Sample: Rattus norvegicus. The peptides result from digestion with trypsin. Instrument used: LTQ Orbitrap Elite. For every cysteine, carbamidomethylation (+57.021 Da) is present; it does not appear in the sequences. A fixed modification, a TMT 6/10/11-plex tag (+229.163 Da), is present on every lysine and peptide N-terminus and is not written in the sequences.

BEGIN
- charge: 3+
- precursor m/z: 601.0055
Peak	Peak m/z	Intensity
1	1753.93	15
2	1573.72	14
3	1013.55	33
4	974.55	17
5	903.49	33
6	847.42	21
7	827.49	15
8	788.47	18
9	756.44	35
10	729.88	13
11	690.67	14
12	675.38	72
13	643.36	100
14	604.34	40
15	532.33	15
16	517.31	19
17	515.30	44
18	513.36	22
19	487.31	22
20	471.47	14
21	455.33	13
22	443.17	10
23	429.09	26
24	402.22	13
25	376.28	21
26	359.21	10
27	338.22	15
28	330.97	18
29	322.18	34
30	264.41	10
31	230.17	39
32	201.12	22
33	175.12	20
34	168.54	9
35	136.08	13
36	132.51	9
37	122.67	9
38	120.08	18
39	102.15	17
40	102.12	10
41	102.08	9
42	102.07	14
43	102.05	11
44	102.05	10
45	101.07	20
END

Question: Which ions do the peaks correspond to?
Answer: y1 at 175.12; y4 at 517.31; y5 at 604.34; y6 at 675.38; y7 at 788.47; y8 at 903.49; b2 at 402.22; b3 at 515.30; b4 at 643.36; b5 at 756.44; b8 at 1013.55; a3 at 487.31; int SL at 201.12; Imm-Q at 101.07; intact tag at 230.17

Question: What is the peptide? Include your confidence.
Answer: DGLQLAADIASLQTR [very strong]

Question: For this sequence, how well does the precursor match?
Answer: The expected m/z is 601.0054, making the error +0.1 ppm.

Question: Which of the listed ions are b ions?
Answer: b2, b3, b4, b5 and b8.

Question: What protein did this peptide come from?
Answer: Vacuolar ATPase assembly protein VMA22 (Ccdc115, F7FFC1), residues 143 to 157.